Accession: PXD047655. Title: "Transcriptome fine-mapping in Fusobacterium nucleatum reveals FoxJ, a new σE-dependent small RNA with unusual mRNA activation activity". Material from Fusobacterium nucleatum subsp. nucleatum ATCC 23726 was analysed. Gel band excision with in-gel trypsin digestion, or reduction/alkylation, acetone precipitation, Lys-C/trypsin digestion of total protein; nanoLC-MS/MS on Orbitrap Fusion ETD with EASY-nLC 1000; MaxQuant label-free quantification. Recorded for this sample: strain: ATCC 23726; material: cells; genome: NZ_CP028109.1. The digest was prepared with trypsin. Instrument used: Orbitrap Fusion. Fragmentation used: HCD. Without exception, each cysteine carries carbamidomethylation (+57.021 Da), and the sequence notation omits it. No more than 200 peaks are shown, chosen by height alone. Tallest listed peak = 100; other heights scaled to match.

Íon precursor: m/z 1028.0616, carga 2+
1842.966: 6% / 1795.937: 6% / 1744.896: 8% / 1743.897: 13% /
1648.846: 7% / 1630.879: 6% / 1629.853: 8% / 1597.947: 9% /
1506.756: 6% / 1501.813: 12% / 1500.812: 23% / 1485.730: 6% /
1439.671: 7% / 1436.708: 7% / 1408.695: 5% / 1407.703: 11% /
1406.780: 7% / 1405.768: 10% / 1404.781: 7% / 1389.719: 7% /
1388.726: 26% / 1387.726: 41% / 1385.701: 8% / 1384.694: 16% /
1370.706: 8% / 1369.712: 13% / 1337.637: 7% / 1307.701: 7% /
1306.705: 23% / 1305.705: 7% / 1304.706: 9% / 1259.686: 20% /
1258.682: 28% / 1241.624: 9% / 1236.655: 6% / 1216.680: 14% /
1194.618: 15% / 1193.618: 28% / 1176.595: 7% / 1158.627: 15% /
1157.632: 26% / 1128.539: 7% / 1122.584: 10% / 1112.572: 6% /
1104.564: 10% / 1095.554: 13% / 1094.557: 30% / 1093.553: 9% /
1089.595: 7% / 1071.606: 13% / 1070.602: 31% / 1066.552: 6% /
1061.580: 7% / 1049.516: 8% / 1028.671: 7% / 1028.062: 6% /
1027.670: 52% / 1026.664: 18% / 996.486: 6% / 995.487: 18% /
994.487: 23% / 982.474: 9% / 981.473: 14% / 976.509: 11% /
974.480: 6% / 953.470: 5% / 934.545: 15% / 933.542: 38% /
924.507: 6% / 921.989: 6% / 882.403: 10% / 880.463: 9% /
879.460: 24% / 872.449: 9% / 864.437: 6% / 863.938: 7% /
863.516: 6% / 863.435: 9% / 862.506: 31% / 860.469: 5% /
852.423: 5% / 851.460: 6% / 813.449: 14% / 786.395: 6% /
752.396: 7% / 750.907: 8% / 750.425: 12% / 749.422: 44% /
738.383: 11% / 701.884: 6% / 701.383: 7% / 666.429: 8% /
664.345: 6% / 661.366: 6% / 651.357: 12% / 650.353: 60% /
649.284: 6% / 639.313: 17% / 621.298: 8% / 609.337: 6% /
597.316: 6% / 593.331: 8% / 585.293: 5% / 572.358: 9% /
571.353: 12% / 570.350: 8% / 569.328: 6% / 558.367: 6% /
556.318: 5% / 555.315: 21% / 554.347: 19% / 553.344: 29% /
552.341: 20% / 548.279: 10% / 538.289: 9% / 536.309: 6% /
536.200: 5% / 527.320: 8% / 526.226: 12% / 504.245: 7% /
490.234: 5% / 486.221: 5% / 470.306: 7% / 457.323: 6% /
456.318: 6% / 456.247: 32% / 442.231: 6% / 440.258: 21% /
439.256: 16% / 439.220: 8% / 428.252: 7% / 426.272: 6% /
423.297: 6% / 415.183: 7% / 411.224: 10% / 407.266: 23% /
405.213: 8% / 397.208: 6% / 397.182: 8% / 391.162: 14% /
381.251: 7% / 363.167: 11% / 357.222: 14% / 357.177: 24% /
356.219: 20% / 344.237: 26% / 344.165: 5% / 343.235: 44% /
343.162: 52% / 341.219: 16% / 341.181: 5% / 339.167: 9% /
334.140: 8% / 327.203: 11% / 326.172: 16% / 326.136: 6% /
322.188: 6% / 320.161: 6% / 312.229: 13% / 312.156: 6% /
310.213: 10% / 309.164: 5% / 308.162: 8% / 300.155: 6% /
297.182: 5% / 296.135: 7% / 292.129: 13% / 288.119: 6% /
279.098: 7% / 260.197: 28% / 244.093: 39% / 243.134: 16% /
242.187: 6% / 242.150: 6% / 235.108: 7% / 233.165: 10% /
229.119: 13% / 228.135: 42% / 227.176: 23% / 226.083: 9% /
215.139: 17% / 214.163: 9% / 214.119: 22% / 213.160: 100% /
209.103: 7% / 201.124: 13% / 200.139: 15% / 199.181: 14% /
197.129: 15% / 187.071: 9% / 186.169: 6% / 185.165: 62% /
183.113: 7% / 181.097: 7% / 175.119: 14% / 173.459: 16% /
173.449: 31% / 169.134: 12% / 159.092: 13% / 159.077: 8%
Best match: VLVNEIETSHAIVGGEFIK, 99%
PTMs: none
Theoretical neutral mass: 2054.1048 Da
Explained intensity: 50%
Cleavages seen: 16 of 18
Protein: Ribonuclease Y (rny, Q8RHT2)
Residues: 361-379
Organism: Fusobacterium nucleatum
Measured neutral mass: 2054.109 Da
Stretches of unproven order: V1-L2, I18-K19
Marked peaks: internal GE-CO = 159.077, a2 = 185.165, a2 iso1 = 186.169, internal GE = 187.071, internal HA = 209.103, b2 = 213.160, internal VN = 214.119, b2 iso1 = 214.163, internal EI-CO = 215.139, internal NE-H2O = 226.083, y2-H2O = 242.187, internal EI = 243.134, internal NE = 244.093, y2 = 260.197, internal SHA = 296.135, b3 = 312.229, internal HAI = 322.188, internal LVN = 327.203, internal GEF = 334.140, internal NEI-H2O = 339.167, internal AIVG = 341.219, internal VNE = 343.162, internal VNE iso1 = 344.165, internal NEI = 357.177, internal GGEF = 391.162, internal TSHA = 397.182, y3 = 407.266, b4 = 426.272, internal LVNE = 456.247, internal NEIE = 486.221, a5 = 527.320, y4 = 536.309, b5-NH3 = 538.289, b5 = 555.315, b5 iso1 = 556.318, y5 = 593.331, b11 2+ = 597.316, y6 = 650.353, y6 iso1 = 651.357, y7 = 749.422, y7 iso1 = 750.425, y14 2+ = 750.907, y8 = 862.506, y8 iso1 = 863.516, y16 2+ = 872.449, y17 2+ = 921.989, y9 = 933.542, y9 iso1 = 934.545, p 2+ = 1028.062, y10 = 1070.602, y10 iso1 = 1071.606, b10-H2O = 1104.564, b10 = 1122.584, y11 = 1157.632, y11 iso1 = 1158.627, b11-NH3 = 1176.595, b11 = 1193.618, b11 iso1 = 1194.618, y12 = 1258.682, y12 iso1 = 1259.686, b12 = 1306.705, b12 iso1 = 1307.701, y13-H2O = 1369.712, y13-H2O iso1 = 1370.706, y13 = 1387.726, y13 iso1 = 1388.726, y13 iso2 = 1389.719, b13 = 1405.768, b13 iso1 = 1406.780, y14 = 1500.812, y14 iso1 = 1501.813, y15 = 1629.853, b16 = 1648.846, y16 = 1743.897, y16 iso1 = 1744.896, b17 = 1795.937, y17 = 1842.966